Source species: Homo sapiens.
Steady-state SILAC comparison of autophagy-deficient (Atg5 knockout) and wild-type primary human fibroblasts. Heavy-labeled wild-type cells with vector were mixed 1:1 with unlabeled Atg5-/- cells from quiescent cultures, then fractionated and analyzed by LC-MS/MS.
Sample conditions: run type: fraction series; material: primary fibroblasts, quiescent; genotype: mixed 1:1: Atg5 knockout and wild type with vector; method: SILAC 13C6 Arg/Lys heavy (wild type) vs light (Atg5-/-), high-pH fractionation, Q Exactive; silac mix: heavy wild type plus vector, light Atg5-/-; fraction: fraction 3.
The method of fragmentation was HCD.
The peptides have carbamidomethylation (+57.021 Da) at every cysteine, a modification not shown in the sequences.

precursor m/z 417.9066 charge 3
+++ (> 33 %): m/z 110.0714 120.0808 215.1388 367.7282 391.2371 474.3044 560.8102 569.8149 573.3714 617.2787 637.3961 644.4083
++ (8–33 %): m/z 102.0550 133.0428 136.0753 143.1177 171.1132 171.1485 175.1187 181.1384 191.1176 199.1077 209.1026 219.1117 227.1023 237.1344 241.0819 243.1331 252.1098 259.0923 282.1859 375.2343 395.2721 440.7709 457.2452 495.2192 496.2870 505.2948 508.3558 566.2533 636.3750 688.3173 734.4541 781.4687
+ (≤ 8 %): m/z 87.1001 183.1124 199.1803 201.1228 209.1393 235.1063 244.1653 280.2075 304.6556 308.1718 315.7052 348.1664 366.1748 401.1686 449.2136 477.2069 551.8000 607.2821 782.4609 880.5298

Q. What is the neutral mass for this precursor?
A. By the relation M = (m/z − 1.00728) × 3, M is 1250.698 Da.

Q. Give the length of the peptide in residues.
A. It has 11 residues.

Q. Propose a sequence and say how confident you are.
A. IEEVHAVVTVR - 99%

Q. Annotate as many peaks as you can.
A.
175.12  y1
375.23  y3
474.30  y4
573.37  y5
644.41  y6
781.47  y7
391.24  y7^2
880.53  y8
440.77  y8^2
505.29  y9^2
569.81  y10^2
243.13  b2
304.66  b5^2
496.29  y9-H2O^2
560.81  y10-H2O^2
215.14  a2
143.12  internal AV-CO
171.11  internal AV
183.11  internal VT-H2O
201.12  internal VT
209.10  internal HA
209.14  internal VH-CO
237.13  internal VH
241.08  internal EE-H2O
259.09  internal EE
308.17  internal VHA
348.17  internal EVH-H2O
366.17  internal EVH
495.22  internal EEVH
102.06  imm(E)
110.07  imm(H)

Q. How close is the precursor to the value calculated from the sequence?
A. The calculated m/z is 417.9067, so the error is -0.3 ppm.

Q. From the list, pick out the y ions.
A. y1, y3, y4, y5, y6, y7, y8, y9 and y10.

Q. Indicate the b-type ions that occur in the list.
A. b2 and b5.

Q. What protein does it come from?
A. AP-2 complex subunit sigma (AP2S1, P53680), residues 32 to 42.